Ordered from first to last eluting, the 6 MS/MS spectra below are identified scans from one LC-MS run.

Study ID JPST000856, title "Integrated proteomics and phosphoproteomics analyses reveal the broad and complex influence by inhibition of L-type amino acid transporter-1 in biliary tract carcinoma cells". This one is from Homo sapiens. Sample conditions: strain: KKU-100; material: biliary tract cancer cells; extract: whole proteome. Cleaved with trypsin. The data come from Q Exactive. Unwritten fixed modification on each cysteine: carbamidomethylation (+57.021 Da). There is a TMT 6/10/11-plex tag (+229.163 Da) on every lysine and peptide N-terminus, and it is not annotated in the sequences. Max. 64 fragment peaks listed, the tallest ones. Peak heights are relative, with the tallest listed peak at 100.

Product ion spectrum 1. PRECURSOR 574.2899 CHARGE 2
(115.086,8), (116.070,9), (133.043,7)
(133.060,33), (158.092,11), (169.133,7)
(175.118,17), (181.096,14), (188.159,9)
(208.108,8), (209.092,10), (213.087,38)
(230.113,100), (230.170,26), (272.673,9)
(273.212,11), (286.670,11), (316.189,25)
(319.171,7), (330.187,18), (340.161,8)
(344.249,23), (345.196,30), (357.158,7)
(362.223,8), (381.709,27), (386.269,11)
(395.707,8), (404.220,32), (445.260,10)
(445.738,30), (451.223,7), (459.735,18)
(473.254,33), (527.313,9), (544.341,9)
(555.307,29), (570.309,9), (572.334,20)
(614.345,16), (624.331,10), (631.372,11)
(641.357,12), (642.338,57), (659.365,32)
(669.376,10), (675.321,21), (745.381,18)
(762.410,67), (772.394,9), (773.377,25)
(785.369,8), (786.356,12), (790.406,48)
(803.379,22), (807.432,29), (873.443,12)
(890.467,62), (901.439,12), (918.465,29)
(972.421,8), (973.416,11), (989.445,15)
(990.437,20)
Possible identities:
#1 DQPVCSGR (0.90)
Chemical formula: C43[13C]4H79N14[15N]O16S; Observed mass: 1146.565 Da
Peak labels:
Imm-C(cam)	133.043
y1-NH3	158.092
y1	175.118
cleaved tag	230.170
y3	319.171
b1	345.196
a2	445.260
b2	473.254
b3	570.309
b4	669.376
y6	675.321
y7-H2O	785.369
y7-NH3	786.356
y7	803.379

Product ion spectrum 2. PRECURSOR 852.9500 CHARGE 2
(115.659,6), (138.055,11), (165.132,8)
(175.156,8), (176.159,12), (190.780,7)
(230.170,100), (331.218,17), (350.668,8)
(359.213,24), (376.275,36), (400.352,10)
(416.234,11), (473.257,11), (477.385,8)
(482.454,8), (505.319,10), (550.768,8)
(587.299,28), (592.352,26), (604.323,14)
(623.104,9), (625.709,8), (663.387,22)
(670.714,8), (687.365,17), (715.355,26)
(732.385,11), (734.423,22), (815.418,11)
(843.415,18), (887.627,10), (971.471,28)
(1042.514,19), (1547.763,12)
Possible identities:
#1 EGGNQQQAASEK (0.99)
Chemical formula: C64[13C]8H119N19[15N]2O26; Observed mass: 1703.885 Da
Peak labels:
cleaved tag	230.170
a1	331.218
b1	359.213
y1	376.275
b2	416.234
b3	473.257
y2	505.319
b4	587.299
y3	592.352
y4	663.387
a5	687.365
b5	715.355
y5	734.423
a6	815.418
b6	843.415
b7	971.471
b8	1042.514

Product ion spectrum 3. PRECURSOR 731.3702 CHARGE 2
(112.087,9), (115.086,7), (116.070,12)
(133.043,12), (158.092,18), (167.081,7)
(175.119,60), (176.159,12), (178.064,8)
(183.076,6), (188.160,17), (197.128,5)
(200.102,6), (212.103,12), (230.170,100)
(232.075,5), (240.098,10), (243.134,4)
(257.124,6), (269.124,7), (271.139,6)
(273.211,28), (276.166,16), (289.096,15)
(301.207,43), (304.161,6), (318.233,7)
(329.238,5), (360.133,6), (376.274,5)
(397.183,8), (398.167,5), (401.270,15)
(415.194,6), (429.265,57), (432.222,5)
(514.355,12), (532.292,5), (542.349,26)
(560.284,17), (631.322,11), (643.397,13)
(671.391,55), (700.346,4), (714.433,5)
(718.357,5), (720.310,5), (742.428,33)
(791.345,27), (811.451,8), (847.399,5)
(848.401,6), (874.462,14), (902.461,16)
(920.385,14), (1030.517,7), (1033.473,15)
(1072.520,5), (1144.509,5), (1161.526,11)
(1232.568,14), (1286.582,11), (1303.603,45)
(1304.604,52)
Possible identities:
#1 AQLEACQQER (0.99)
Chemical formula: C56[13C]4H101N18[15N]O21S; Observed mass: 1460.726 Da
Peak labels:
Imm-R-NH3	112.087
Imm-C(cam)	133.043
y1-NH3	158.092
y1	175.119
cleaved tag	230.170
internal-AC	232.075
internal-LE	243.134
internal-QQ	257.124
a1	273.211
internal-CQ	289.096
b1	301.207
y2	304.161
internal-ACQ	360.133
a2	401.270
y3-NH3	415.194
b2	429.265
y3	432.222
a3	514.355
b3	542.349
a4	643.397
b4	671.391
a5	714.433
y5	720.310
b5	742.428
y6	791.345
a6	874.462
b6	902.461
y7	920.385
b7	1030.517
y8	1033.473
y9-NH3	1144.509
y9	1161.526

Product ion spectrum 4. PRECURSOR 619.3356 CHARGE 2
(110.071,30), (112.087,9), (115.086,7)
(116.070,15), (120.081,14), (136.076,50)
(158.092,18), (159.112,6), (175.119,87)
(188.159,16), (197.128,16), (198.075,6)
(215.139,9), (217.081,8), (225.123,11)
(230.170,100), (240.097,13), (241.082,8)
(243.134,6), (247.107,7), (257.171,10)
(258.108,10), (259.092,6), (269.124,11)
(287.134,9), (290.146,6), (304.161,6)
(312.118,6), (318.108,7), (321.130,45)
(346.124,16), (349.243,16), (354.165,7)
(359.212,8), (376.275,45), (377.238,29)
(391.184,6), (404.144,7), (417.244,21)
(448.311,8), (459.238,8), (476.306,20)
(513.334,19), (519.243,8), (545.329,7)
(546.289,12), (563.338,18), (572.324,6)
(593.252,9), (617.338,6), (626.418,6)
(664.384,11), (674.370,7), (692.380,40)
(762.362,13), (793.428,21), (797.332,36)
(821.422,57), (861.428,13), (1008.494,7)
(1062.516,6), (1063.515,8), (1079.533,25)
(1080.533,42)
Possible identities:
#1 FVSEEIER (0.99)
Chemical formula: C52[13C]4H89N12[15N]O18; Observed mass: 1236.657 Da
Peak labels:
Imm-R-NH3	112.087
Imm-F	120.081
y1-NH3	158.092
y1	175.119
cleaved tag	230.170
y2-NH3	287.134
y2	304.161
internal-SEE	346.124
a1	349.243
b1	377.238
y3	417.244
a2	448.311
b2	476.306
b3-H2O	545.329
y4	546.289
b3	563.338
a4	664.384
b4-H2O	674.370
b4	692.380
y6	762.362
a5	793.428
b5	821.422
y7	861.428

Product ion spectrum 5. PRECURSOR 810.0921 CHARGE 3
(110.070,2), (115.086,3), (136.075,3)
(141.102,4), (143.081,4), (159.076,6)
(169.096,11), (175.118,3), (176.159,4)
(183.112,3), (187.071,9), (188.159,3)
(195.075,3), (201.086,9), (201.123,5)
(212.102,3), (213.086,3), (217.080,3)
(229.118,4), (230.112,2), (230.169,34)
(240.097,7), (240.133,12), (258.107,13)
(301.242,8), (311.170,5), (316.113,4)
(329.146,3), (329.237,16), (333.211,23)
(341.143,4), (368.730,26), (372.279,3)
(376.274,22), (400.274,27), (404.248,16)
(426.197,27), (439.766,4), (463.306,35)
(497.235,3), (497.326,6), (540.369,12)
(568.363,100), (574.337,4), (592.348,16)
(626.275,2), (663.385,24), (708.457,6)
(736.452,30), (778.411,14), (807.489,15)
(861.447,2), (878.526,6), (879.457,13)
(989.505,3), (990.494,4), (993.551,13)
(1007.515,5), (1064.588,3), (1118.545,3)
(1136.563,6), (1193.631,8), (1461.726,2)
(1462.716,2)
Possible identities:
#1 VAPAPAAADAEVEQTDAESK (0.99)
Chemical formula: C98[13C]8H172N24[15N]2O38; Observed mass: 2427.254 Da
Peak labels:
internal-AA-CO	115.086
internal-AP-CO	141.102
internal-AA	143.081
internal-AD-CO	159.076
internal-AP	169.096
internal-AD	187.071
internal-AE	201.086
internal-EV-CO	201.123
internal-QT-H2O	212.102
internal-TD	217.080
internal-EV	229.118
internal-QT	230.112
cleaved tag	230.169
internal-EQ-H2O	240.097
internal-APA	240.133
internal-EQ	258.107
a1	301.242
internal-APAA	311.170
internal-DAE	316.113
internal-AAAD	329.146
b1	329.237
a2	372.279
y1	376.274
b2	400.274
internal-PAAAD	426.197
y2	463.306
internal-PAAADA	497.235
b3	497.326
a4	540.369
b4	568.363
y3-H2O	574.337
y3	592.348
y4	663.385
a6	708.457
b6	736.452
y5	778.411
b7	807.489
y6-H2O	861.447
b8	878.526
y6	879.457
y7-H2O	989.505
y7-NH3	990.494
b9	993.551
y7	1007.515
b10	1064.588
y8-H2O	1118.545
y8	1136.563
b11	1193.631

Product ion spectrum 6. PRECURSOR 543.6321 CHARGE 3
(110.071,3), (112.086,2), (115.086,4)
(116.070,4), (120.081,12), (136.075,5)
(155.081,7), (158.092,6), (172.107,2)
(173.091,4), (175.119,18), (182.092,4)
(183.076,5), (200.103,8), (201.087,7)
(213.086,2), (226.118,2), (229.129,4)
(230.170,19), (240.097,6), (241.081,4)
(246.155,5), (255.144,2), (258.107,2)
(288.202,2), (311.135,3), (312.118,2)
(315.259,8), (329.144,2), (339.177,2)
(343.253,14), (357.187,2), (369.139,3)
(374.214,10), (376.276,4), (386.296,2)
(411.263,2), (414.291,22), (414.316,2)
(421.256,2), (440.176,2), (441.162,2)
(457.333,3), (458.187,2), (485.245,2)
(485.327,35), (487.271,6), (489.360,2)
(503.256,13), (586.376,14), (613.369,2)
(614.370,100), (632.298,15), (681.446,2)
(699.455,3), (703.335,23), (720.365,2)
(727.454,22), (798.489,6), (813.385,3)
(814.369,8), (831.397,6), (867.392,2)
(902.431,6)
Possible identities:
#1 IAAEIAQAEEQAR (0.99)
Chemical formula: C66[13C]4H118N19[15N]O24; Observed mass: 1627.874 Da
Peak labels:
Imm-R-NH3	112.086
y1-NH3	158.092
internal-AQ-CO	172.107
internal-AE-CO	173.091
y1	175.119
internal-AE-H2O	183.076
internal-AQ	200.103
internal-AE	201.087
y2-NH3	229.129
cleaved tag	230.170
internal-EQ-H2O	240.097
y2	246.155
internal-EQ	258.107
internal-QAE-H2O	311.135
a1	315.259
internal-QAE	329.144
b1	343.253
y3-NH3	357.187
y3	374.214
a2	386.296
b2	414.291
a3	457.333
internal-QAEE	458.187
y4-H2O	485.245
b3	485.327
y4	503.256
a4	586.376
b4	614.370
y5	632.298
a5	699.455
y6	703.335
b5	727.454
b6	798.489
y7-H2O	813.385
y7-NH3	814.369
y7	831.397
y8	902.431